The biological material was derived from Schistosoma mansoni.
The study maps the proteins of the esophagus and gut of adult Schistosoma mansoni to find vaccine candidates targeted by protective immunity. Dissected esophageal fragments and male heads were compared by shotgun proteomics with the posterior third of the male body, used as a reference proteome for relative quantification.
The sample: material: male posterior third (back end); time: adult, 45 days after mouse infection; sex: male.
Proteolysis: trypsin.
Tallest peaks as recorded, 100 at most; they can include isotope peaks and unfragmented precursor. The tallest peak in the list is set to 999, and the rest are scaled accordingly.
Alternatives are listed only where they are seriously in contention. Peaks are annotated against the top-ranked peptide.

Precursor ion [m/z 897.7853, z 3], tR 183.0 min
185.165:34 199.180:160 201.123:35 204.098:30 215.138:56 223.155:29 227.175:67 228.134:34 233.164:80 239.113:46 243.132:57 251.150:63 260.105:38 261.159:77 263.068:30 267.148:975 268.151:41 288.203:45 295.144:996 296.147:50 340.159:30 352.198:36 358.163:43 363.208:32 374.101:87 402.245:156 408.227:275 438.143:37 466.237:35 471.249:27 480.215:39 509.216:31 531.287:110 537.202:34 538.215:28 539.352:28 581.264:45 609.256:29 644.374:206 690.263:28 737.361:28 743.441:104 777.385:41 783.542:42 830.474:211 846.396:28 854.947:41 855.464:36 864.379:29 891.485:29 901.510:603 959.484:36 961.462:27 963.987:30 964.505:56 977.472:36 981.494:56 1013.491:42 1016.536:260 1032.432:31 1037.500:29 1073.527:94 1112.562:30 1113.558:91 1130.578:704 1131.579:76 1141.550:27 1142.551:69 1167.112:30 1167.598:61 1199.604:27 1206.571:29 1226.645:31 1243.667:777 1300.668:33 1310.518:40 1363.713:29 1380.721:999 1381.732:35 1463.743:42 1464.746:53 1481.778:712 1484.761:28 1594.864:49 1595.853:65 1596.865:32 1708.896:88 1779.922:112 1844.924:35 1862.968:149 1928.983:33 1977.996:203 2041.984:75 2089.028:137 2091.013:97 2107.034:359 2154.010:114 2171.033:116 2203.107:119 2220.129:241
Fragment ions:
  199.180 int. LI-28
  215.138 int. LT
  223.155 int. HL-28
  227.175 int. LI
  228.134 int. NL
  233.164 int. FL-28
  239.113 int. TH
  243.132 int. IE
  251.150 int. HL
  261.159 int. FL
  263.068 int. DM(+15.99)
  267.148 a2
  268.151 a2 13C
  288.203 y2
  295.144 b2
  296.147 b2 13C
  352.198 int. LTH
  358.163 int. IED
  402.245 y3
  408.227 b3
  466.237 int. NLTH
  531.287 y4
  644.374 y5
  743.441 y6
  830.474 y7
  854.947 y15(2+)
  901.510 y8
  963.987 y17(2+)
  1016.536 y9
  1112.562 y10-18
  1113.558 y10-17
  1130.578 y10
  1131.579 y10 13C
  1142.551 y20(2+)
  1226.645 y11-17
  1243.667 y11
  1380.721 y12
  1381.732 y12 13C
  1463.743 y13-18
  1464.746 y13-17
  1481.778 y13
  1594.864 y14
  1708.896 y15
  1779.922 y16
  1862.968 y17-64
  1977.996 y18-64
  2041.984 y18
  2107.034 y19-64
  2154.010 y19-17
  2171.033 y19
  2220.129 y20-64
Suggested sequence: FFLIEDM(+15.99)ANLTHLNDASVLENLR 0.99
Modifications: oxidation on M7
Monoisotopic mass: 2690.3374 Da
Share of listed intensity explained: 83%
Order not shown by the fragments: L22-R23